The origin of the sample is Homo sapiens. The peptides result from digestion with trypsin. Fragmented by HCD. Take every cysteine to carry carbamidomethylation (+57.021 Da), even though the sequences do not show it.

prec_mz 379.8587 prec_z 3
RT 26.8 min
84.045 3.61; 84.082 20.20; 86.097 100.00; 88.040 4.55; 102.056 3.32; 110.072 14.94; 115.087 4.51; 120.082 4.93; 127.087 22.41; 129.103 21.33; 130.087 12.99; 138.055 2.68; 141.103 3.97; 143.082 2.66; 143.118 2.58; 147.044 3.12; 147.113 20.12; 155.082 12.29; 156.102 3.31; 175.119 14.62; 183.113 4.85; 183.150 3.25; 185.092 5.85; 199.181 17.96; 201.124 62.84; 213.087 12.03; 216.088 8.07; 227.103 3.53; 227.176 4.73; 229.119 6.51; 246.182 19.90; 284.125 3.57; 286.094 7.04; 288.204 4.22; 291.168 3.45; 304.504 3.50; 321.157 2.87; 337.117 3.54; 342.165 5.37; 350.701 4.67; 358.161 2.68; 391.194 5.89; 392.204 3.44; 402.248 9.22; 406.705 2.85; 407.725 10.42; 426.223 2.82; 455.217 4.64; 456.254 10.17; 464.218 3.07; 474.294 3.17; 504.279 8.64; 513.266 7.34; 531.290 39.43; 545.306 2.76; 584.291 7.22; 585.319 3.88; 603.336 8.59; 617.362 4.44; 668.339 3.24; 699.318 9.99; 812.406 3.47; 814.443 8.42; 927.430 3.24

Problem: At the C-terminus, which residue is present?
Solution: Arginine (R)

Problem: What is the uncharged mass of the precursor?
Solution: First m/z − 1.00728, then × 3: 1136.554 Da.

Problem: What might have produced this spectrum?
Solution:
  IPDIDASHNR	99%

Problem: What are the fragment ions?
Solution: imm(L/I) 86.097, imm(H) 110.072, y1 175.119, y6 699.318, y5 584.291, y9(3+) 342.165, y8-H2O(2+) 455.217, imm(D) 88.040, y7 812.406, a2 183.150, y8 927.430, y8(2+) 464.218, y7(2+) 406.705, y3 426.223